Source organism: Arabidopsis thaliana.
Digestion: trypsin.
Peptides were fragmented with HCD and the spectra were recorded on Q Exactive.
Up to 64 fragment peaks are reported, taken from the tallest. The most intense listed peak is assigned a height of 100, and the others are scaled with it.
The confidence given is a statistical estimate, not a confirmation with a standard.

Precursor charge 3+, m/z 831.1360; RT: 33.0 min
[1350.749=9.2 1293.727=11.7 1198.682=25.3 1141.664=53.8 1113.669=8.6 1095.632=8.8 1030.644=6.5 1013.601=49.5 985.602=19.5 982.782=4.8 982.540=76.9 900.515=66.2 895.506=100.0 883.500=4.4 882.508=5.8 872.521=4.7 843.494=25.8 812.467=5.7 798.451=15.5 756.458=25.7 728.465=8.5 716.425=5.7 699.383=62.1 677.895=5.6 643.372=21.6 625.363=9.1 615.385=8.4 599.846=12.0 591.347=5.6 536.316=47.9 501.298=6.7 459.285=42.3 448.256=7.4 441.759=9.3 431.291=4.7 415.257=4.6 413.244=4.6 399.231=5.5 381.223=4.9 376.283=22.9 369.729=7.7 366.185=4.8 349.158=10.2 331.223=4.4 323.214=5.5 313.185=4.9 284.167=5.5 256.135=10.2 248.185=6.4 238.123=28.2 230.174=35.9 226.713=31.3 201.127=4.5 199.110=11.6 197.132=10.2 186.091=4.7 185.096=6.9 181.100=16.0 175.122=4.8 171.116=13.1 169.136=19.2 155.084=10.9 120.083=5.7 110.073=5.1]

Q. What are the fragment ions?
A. y1+ +K(tmt) (376.283), y2+ +C(cam) (536.316), y3+ +Y (699.383), y4+ +V (798.451), y5+ +P (895.506), y5++ (448.256), y6+ +S (982.540), y7+ +I (1095.632), y9+ +PT (1293.727), y10+ +G (1350.749), b1+ +(tmt)-T (331.223), b2+ +Q (459.285), b4+ +PS (643.372), b5+ +L (756.458), b6+ +S (843.494), b7+ +G (900.515), b8+ +L (1013.601), b9+ +Q (1141.664), b10+ +G (1198.682), b4-H2O+ (625.363), b7-H2O+ (882.508), a2+ (431.291), a4+ (615.385), a5+ (728.465), a7+ (872.521), a8+ (985.602), a9+ (1113.669), internal GP (155.084), internal PV-CO (169.136), internal GL (171.116), internal PT-H2O (181.100), internal PS (185.096), internal QG (186.091), internal PV (197.132), internal PT (199.110), internal SL (201.127), internal GPT-H2O (238.123), internal GPT (256.135), internal SPV (284.167), internal PTIS (399.231), whole tag (230.174), b7-H2O+ M+1 (883.500)

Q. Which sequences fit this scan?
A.
- (tmt)-TQPSLSGLQGPTISPVYC(cam)K(tmt): 0.99

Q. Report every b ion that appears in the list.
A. b1, b2, b4, b5, b6, b7, b8, b9 and b10.